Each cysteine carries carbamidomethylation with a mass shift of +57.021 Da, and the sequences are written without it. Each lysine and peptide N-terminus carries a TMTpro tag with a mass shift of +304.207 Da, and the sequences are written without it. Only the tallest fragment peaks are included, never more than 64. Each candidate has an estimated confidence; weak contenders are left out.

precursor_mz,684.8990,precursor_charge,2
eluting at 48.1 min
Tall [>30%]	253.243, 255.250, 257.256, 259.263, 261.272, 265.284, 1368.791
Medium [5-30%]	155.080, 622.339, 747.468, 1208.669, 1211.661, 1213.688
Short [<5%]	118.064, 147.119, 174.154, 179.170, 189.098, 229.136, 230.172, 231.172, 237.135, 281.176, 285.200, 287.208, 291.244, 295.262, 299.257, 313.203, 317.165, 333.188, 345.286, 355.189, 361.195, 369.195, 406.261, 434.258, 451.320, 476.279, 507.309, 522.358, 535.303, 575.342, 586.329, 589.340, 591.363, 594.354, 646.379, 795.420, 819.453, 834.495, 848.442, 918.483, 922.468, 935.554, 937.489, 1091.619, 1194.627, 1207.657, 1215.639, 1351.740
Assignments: a_1 = 406.261, b_1 = 434.258, y_1 = 451.320, a_2 = 507.309, y_2 = 522.358, b_2 = 535.303, b_3 = 622.339, y_5 = 747.468, y_6 = 834.495, b_7 = 918.483, y_7 = 935.554, precursor = 1368.791
Leading candidate: ETSPGAAK (90%)
Modifications: only the fixed ones
Monoisotopic mass: 1367.7906 Da
Mass error: -5.2 ppm
Share of listed intensity explained: 14%
Bond coverage: 5 of 7
Residues the ladder does not order: P4-A6

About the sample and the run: Organism of origin: Cricetulus griseus. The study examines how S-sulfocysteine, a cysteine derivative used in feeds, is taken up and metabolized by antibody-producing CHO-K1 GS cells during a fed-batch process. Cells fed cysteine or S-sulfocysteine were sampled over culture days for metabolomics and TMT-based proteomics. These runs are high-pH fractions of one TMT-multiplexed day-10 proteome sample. Conditions of this sample: run type: fraction series; strain: CHO-K1 GS; material: cells; extract: tryptic peptides, high pH reversed-phase fraction; fraction: fraction 2. Proteolysis was carried out with trypsin. Instrument = timsTOF Pro.